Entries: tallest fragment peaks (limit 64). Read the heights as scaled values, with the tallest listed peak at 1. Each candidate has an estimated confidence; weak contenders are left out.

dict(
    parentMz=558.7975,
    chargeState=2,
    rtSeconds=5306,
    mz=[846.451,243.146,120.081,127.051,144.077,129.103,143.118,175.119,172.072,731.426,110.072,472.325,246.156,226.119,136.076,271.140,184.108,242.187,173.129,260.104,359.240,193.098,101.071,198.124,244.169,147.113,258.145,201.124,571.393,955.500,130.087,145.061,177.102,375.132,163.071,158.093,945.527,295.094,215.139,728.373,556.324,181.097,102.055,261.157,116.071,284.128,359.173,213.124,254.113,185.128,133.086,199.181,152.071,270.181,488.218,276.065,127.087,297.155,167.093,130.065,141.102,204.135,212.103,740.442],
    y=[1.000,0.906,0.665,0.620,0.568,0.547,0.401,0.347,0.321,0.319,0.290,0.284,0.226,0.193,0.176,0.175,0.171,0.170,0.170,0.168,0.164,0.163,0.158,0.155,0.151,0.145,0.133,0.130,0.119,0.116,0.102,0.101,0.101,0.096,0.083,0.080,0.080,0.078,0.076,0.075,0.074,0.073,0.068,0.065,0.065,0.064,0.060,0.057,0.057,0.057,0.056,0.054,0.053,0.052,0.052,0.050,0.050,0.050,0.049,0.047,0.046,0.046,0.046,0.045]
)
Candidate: (cam)-NVDC(cam)VLLAR (more likely than not, 80%); none of these (less likely, 20%)
Fragment ions: y7 (846.451); a2 (243.146); a1 (144.077); y1 (175.119); b1 (172.072); y6 (731.426); y4 (472.325); y2 (246.156); b2 (271.140); y3 (359.240); y5 (571.393); int(VDC(cam)) (375.132); y1-NH3 (158.093); y8 (945.527); b2-NH3 (254.113); int(LA) (185.128); int(DC(cam)VL) (488.218); int(DC(cam)) (276.065)

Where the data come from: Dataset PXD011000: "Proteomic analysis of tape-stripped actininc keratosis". Species of origin: Homo sapiens. The study evaluates tape stripping of the stratum corneum as a non-invasive way to profile the skin proteome in actinic keratosis. Tape strips from lesional and normal skin of five patients were analysed by label-free LC-MS/MS, each in two technical replicate injections. Sample details: material: skin stratum corneum (tape strip); clinical group: actinic keratosis lesion. Digestion was done with trypsin. MS/MS on Q Exactive, fragmentation by HCD.